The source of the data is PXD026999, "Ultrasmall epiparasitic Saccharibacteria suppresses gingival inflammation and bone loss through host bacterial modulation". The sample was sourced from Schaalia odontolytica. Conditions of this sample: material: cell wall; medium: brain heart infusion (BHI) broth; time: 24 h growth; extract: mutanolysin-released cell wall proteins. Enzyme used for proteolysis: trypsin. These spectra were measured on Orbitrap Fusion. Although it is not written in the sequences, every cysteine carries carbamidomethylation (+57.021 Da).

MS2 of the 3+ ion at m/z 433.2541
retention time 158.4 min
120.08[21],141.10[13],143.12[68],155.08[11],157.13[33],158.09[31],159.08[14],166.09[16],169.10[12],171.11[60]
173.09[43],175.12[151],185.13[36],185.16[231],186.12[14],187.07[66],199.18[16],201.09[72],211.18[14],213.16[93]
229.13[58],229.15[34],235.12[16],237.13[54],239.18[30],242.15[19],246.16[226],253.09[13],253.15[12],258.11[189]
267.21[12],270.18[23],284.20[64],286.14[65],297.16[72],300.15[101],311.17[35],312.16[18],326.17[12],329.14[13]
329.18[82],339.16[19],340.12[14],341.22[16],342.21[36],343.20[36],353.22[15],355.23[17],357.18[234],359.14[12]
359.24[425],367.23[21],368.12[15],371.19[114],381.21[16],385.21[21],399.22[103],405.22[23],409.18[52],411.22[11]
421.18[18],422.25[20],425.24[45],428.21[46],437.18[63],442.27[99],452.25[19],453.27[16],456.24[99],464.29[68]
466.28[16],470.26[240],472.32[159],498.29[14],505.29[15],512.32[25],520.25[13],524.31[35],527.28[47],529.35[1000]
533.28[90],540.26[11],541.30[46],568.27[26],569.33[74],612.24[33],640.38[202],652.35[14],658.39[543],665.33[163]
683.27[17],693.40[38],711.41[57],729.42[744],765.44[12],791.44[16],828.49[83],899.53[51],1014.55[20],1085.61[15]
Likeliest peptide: VIADAVAEGLIAR [0.60] or VIADAVAEGLLAR [0.40]
I/L variants: identical fragment masses.
Assigned peaks for the leading candidate:
- 175.12: y1
- 246.16: y2
- 359.24: y3
- 472.32: y4
- 529.35: y5
- 658.39: y6
- 729.42: y7
- 828.49: y8
- 899.53: y9
- 1014.55: y10
- 213.16: b2
- 284.20: b3
- 399.22: b4
- 470.26: b5
- 569.33: b6
- 158.09: y1-NH3
- 229.13: y2-NH3
- 342.21: y3-NH3
- 512.32: y5-NH3
- 711.41: y7-H2O
- 381.21: b4-H2O
- 452.25: b5-H2O
- 185.16: a2
- 442.27: a5
- 143.12: int(AV-CO)
- 157.13: int(IA-CO)
- 159.08: int(AD-CO)
- 171.11: int(AV)
- 173.09: int(AE-CO)
- 185.13: int(IA)
- 187.07: int(AD)
- 201.09: int(AE)
- 242.15: int(AVA)
- 258.11: int(ADA)
- 286.14: int(DAV)
- 300.15: int(IAD)
- 355.23: int(GLIA)
- 357.18: int(ADAV)
- 371.19: int(IADA)